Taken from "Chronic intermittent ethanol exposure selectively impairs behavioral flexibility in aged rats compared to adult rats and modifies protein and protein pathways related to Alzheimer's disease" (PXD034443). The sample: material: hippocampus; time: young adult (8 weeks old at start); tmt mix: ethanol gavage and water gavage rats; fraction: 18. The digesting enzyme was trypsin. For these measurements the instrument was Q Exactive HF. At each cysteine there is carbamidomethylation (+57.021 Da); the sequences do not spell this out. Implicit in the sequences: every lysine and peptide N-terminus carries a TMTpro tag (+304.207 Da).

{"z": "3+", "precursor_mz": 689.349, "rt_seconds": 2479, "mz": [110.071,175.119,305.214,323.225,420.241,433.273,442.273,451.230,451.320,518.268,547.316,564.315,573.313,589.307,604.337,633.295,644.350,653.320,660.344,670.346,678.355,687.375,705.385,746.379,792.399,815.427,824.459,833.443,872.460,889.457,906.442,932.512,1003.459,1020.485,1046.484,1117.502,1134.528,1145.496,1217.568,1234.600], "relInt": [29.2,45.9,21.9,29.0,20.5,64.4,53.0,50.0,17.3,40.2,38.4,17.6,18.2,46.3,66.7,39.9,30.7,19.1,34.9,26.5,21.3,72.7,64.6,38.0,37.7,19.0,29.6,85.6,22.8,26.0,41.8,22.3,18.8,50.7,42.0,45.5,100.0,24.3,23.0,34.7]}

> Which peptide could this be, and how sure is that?
#1 QNGTQVNNNNNIFER (0.99)

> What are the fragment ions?
1134.528 -> y9, 833.443 -> b5, 687.375 -> b4-H2O, 604.337 -> b3, 705.385 -> b4, 433.273 -> b1, 1020.485 -> y8, 451.230 -> y3, 175.119 -> y1, 1117.502 -> y9-NH3, 906.442 -> y7, 547.316 -> b2, 792.399 -> y6, 660.344 -> y5-H2O, 932.512 -> b6, 305.214 -> whole tag, 678.355 -> y5, 815.427 -> b5-H2O, 1003.459 -> y8-NH3, 564.315 -> y4

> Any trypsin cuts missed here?
None.

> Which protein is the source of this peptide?
Neurabin-1 (Ppp1r9a, O35867), residues 824 to 838.